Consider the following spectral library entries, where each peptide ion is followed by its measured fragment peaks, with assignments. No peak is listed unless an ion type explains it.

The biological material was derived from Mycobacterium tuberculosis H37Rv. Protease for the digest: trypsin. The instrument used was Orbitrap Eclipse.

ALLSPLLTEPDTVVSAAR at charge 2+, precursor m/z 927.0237
BEGIN PEAKS
157.097 2 <int SP-CO>,
157.133 19 <a2+>,
173.128 3 <int LS-CO>,
175.118 6 <y1+>,
183.149 16 <int PL-CO>,
185.091 3 <int SP>,
185.128 19 <b2+>,
187.107 2 <int VS>,
197.129 2 <int LT-H2O>,
201.123 11 <int LS>,
211.144 19 <int PL>,
215.140 2 <int LT>,
227.175 2 <int LL>,
246.156 2 <y2+>,
280.165 4 <int LSP-H2O>,
286.178 2 <int VVS>,
298.176 15 <int LSP>,
298.213 13 <b3+>,
314.207 3 <int LLS>,
317.194 2 <y3+>,
324.228 13 <int PLL>,
367.235 3 <b4-H2O+>,
385.245 11 <b4+>,
404.226 5 <y4+>,
411.261 8 <int LLSP>,
425.275 5 <int PLLT>,
441.235 2 <int LTEP>,
454.302 2 <a5+>,
458.250 2 <y9++>,
464.287 4 <b5-H2O+>,
482.298 7 <b5+>,
503.296 3 <y5+>,
554.320 8 <int PLLTE>,
567.388 4 <a6+>,
577.373 3 <b6-H2O+>,
595.383 7 <b6+>,
703.410 19 <y7+>,
708.472 2 <b7+>,
725.899 3 <y14-H2O++>,
734.906 13 <y14++>,
769.419 1 <y15-H2O++>,
778.420 2 <y15++>,
778.923 3 <y15++ M+1>,
801.406 2 <y8-NH3+>,
818.434 3 <y8+>,
898.468 2 <y9-NH3+>,
915.490 100 <y9+>,
1026.523 4 <y10-H2O+>,
1044.535 33 <y10+>,
1145.582 81 <y11+>,
1240.653 3 <y12-H2O+>,
1258.667 36 <y12+>,
1371.754 9 <y13+>,
1372.750 9 <y13+ M+1>,
1450.798 2 <y14-H2O+>,
1468.803 33 <y14+>,
1555.834 4 <y15+>
END PEAKS
Reliability: confident, 99%